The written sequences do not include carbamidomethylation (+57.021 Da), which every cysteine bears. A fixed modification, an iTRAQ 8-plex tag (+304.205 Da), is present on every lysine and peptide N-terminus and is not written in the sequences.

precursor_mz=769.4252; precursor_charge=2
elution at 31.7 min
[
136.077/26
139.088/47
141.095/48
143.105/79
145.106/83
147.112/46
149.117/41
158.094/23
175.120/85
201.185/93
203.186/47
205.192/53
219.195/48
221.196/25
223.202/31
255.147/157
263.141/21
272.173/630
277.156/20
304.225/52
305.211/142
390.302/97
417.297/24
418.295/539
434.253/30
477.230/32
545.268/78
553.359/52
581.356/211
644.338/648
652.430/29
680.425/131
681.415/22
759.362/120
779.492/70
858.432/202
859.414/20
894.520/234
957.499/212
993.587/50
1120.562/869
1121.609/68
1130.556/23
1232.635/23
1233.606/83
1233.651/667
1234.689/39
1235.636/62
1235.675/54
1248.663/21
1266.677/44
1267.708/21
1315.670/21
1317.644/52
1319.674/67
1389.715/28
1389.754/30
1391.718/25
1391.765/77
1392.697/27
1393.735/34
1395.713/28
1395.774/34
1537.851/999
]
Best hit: IYVVDVGSEPR [99%]
Modified residues: only the fixed ones; Elemental formula: C62[13C]7H112N17[15N]O21; Calculated mass: 1536.8455 Da; Precursor mass error: -6.2 ppm; Share of listed intensity explained: 72%; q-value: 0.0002; Source protein: Methanethiol oxidase (SELENBP1, A0ABI7Z859); Position in protein: 113-123; Observed mass: 1536.836 Da
Peaks accounted for: 1537.851 [precursor]; 1120.562 [y10]; 644.338 [y6]; 272.173 [y2]; 418.295 [b1]; 894.520 [b5]; 957.499 [y9]; 581.356 [b2]; 858.432 [y8]; 255.147 [y2-NH3]; 305.211 [whole tag]; 680.425 [b3]; 759.362 [y7]; 390.302 [a1]; 175.120 [y1]; 545.268 [y5]; 779.492 [b4]; 553.359 [a2]; 993.587 [b6]; 1266.677 [b9]; 477.230 [internal YVVD]; 652.430 [a3]; 136.077 [imm Y]; 158.094 [y1-NH3]; 1248.663 [b9-H2O]; 263.141 [internal YV]

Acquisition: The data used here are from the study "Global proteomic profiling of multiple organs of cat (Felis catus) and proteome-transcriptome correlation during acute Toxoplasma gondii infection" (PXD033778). Sample species: Felis catus. Sample details: time: 7 days post-infection. Proteolysis was carried out with trypsin. Recorded on TripleTOF 5600.